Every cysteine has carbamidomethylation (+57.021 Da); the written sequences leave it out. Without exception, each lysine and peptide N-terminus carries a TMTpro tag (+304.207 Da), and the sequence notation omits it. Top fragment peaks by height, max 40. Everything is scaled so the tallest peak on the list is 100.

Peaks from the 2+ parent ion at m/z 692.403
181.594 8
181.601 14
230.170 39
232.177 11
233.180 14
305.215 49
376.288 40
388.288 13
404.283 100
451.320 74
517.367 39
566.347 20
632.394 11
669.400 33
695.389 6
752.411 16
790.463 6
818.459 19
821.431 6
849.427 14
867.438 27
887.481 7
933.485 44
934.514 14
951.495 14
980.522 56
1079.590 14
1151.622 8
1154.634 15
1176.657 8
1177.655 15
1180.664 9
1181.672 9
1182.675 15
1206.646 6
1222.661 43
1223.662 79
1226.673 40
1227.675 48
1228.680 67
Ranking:
1. VLS(fo)GEDK (confidence 0.90)
Modified residues: formylation on S3
Matched intensity: 49%
Bonds covered: 6 of 6
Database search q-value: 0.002
Measured neutral mass: 1382.791 Da
Order not shown by the fragments: none
Fragment annotation: {"305.215": "intact tag", "376.288": "a1", "404.283": "b1", "451.320": "y1", "517.367": "b2", "566.347": "y2", "632.394": "b3", "695.389": "y3", "752.411": "y4", "790.463": "a5", "818.459": "b5", "849.427": "y5-H2O", "867.438": "y5", "933.485": "b6", "980.522": "y6"}

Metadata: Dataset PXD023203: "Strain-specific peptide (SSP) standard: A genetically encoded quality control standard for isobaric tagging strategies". The sample originates from Mus musculus. Recorded for this sample: material: liver; mixed channels: liver from 8 mouse strains (129S1/SvImJ, A/J, C57BL/6J, CAST/EiJ, NOD/ShiLtJ, NZO/HlLtJ, PWK/PhJ, WSB/EiJ). Proteins were proteolysed with trypsin. Instrument: Orbitrap Eclipse (fragmentation by HCD).